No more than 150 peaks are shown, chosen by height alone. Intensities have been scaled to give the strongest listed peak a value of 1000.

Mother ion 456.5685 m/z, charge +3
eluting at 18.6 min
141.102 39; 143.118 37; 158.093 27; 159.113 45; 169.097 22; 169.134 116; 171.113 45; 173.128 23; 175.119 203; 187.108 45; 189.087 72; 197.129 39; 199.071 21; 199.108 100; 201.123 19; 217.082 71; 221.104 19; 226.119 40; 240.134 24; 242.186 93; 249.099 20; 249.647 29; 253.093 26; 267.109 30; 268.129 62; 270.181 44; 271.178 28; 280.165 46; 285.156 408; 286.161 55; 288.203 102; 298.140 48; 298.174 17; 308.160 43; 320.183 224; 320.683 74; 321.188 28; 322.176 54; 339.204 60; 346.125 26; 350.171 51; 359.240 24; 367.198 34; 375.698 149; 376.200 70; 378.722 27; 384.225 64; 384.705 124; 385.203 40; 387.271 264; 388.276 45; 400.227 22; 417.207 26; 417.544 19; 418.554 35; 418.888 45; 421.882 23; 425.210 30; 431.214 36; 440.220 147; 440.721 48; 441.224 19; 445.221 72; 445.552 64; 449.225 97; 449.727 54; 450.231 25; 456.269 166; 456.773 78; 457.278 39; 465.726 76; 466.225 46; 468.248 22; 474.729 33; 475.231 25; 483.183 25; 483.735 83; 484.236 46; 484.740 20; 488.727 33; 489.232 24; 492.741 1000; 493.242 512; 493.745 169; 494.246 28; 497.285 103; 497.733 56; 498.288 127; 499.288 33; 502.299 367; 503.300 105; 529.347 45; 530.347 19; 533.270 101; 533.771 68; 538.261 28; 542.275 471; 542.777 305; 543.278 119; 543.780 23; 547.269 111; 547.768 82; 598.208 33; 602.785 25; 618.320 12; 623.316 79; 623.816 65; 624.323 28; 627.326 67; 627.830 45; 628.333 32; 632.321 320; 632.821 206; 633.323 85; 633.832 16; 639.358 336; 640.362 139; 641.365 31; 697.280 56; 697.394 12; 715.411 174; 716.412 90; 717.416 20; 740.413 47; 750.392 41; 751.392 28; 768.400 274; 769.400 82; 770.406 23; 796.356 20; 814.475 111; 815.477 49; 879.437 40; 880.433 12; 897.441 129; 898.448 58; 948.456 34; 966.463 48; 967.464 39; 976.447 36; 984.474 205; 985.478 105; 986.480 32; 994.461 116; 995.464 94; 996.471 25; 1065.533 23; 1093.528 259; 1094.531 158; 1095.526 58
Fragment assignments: 492.741 = y8++, 493.242 = y8++ isotope, 542.275 = y9++, 285.156 = b2, 502.299 = y4, 639.358 = y5, 542.777 = y9++ isotope, 768.400 = y6, 387.271 = y3, 320.183 = y5++, 984.474 = y8, 175.119 = y1, 493.745 = y8++ 2nd isotope, 375.698 = y6-H2O++, 440.220 = y7-H2O++, 640.362 = y5 isotope, 897.441 = y7, 384.705 = y6++, 543.278 = y9++ 2nd isotope, 985.478 = y8 isotope, 503.300 = y4 isotope, 288.203 = y2, 533.270 = y9-H2O++, 449.225 = y7++, 483.735 = y8-H2O++, 769.400 = y6 isotope, 320.683 = y5++ isotope, 189.087 = internal SE-CO, 217.082 = internal SE, 376.200 = y6-H2O++ isotope, 533.771 = y9-H2O++ isotope, 384.225 = b3, 268.129 = b2-NH3, 898.448 = y7 isotope, 286.161 = b2 isotope, 449.727 = y7++ isotope, 966.463 = y8-H2O, 440.721 = y7-H2O++ isotope, 484.236 = y8-H2O++ isotope, 159.113 = internal VS-CO, 388.276 = y3 isotope, 187.108 = internal VS, 750.392 = y6-H2O, 385.203 = y6++ isotope, 879.437 = y7-H2O, 967.464 = y8-H2O isotope, 367.198 = b3-NH3, 986.480 = y8 2nd isotope, 641.365 = y5 2nd isotope, 267.109 = internal EH, 321.188 = y5++ 2nd isotope, 751.392 = y6-H2O isotope, 271.178 = y2-NH3, 494.246 = y8++ 3rd isotope, 158.093 = y1-NH3, 253.093 = internal HD, 346.125 = internal SEE, 483.183 = internal SEEH, 450.231 = y7++ 2nd isotope, 770.406 = y6 2nd isotope, 543.780 = y9++ 3rd isotope, 1065.533 = y9-H2O, 169.097 = internal VS-H2O, 199.071 = internal SE-H2O, 484.740 = y8-H2O++ 2nd isotope, 249.099 = internal EH-H2O, 441.224 = y7-H2O++ 2nd isotope, 880.433 = y7-H2O isotope
Ranking:
1. [+42.0106]-NKVSEEHDVLR, 90%
2. NK[+42.0106]VSEEHDVLR, 10%
Mods: acetylation on the N-terminus
Formula: C57H94N18O21
Calculated monoisotopic mass: 1366.6841 Da
Residues the ladder does not order: N1-K2

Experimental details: The sample comes from Homo sapiens. Sample details: run type: fraction series; strain: Jurkat; material: cell lysate; extract: ubiquitinated peptides (COFRADIC enrichment); method: Q Exactive. Enzyme used for proteolysis: trypsin. Peptides were fragmented with HCD.